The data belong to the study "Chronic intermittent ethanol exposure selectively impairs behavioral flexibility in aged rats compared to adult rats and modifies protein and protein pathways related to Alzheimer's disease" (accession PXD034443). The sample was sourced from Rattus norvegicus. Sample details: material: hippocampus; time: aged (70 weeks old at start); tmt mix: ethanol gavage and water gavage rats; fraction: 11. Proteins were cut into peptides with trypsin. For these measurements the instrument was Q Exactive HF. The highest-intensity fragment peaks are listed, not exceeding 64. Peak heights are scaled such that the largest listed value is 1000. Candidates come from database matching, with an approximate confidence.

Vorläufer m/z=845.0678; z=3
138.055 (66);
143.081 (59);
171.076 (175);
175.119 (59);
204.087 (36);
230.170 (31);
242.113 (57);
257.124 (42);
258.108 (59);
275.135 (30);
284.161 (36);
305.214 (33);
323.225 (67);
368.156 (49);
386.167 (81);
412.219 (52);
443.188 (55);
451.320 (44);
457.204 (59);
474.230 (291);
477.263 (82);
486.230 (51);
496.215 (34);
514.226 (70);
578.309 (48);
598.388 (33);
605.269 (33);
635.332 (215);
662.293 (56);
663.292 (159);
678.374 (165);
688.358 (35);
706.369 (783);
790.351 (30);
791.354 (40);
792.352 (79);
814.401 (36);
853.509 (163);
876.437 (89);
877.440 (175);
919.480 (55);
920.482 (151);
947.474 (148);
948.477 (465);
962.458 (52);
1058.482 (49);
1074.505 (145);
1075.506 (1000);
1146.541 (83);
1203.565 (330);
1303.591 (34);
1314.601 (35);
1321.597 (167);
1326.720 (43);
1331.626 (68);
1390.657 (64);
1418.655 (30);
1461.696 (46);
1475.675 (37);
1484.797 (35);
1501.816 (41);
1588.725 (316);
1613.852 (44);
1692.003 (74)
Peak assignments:
175.119: y1
474.230: y4
605.269: y5
662.293: y6
790.351: y7
477.263: b2
578.309: b3
635.332: b4
706.369: b5
876.437: b7
947.474: b8
457.204: y4-NH3
688.358: b5-H2O
678.374: a5
919.480: a8
242.113: internal GAP(+15.99)
257.124: internal QGA
258.108: internal P(+15.99)GS
284.161: internal P(+15.99)GL
386.167: internal P(+15.99)GSQ
412.219: internal P(+15.99)GLQ
443.188: internal P(+15.99)GSQG
514.226: internal P(+15.99)GSQGA
305.214: intact tag
Potential peptides:
- (+304.21)-GDTGAP(+15.99)GAP(+15.99)GSQGAP(+15.99)GLQGMP(+15.99)GER	0.40